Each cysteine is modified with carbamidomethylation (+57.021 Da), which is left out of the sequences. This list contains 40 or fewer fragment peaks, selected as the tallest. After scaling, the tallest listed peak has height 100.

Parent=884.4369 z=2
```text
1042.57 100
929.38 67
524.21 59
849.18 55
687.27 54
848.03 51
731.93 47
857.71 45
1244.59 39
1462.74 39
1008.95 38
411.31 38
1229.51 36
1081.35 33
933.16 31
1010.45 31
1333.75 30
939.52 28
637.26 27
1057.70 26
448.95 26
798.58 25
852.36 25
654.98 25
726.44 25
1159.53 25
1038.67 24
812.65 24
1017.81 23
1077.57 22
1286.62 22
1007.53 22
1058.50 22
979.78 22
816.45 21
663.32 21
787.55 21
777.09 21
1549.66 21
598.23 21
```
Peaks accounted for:
y5: 598.23
y6: 726.44
y9: 1081.35
y10: 1244.59
b4: 411.31
b5: 524.21
b6: 687.27
b7: 816.45
b8: 929.38
b9: 1042.57
b11: 1333.75
b12: 1462.74
b13: 1549.66
Best hit: [Formyl]-DGPLLYELLQYESSL
Confidence in the match: 90%
PTMs: formylation on the N-terminus
Chemical formula: C81H122N16O28
Theoretical neutral mass: 1766.8614 Da
Precursor error: -1.2 ppm
Intensity explained: 41%
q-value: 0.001
Measured neutral mass: 1766.859 Da
Order not fixed by the main ion series: D1-L4, S14-L15

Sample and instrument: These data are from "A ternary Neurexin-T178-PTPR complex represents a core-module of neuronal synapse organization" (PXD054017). Organisms in this study: Mus musculus and Rattus norvegicus. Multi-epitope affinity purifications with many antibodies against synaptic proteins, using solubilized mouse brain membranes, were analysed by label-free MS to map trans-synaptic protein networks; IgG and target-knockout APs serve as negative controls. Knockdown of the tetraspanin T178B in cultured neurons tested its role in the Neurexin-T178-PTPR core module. The sample: material: brain membrane fraction; treatment: affinity purification with anti-XKR6; method: Orbitrap Elite, CID top10. The digestion used trypsin. Fragment tolerance: 0.5 m/z.